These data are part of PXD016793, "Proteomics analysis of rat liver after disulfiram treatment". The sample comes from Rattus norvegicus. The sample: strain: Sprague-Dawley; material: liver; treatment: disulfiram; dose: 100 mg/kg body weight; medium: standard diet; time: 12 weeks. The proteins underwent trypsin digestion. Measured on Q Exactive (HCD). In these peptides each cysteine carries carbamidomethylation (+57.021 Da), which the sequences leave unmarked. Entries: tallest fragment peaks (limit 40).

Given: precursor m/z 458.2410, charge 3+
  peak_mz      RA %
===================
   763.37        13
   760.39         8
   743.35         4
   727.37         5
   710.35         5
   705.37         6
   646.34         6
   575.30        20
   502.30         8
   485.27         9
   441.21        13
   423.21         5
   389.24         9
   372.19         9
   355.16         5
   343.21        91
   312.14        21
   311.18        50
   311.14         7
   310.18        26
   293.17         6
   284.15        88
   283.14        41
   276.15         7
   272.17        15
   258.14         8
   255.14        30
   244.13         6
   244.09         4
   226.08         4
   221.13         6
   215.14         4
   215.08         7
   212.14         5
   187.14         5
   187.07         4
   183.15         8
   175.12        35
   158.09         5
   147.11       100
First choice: KDQLQNAGELEK (secure, 99%)
Modifications: none
Molecular formula: C57H97N17O22
Monoisotopic mass: 1371.6994 Da
Precursor error: +1.3 ppm
Intensity explained: 28%
Cleavages seen: 9 of 11
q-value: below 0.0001
Order not shown by the fragments: K1-D2, G8-E9
Interpreted peaks: 147.11 y1 | 244.13 b2 | 258.14 y2-H2O | 276.15 y2 | 355.16 b3-NH3 | 372.19 b3 | 389.24 y3 | 485.27 b4 | 575.30 y5 | 646.34 y6 | 710.35 b6-NH3 | 727.37 b6 | 743.35 y7-NH3 | 760.39 y7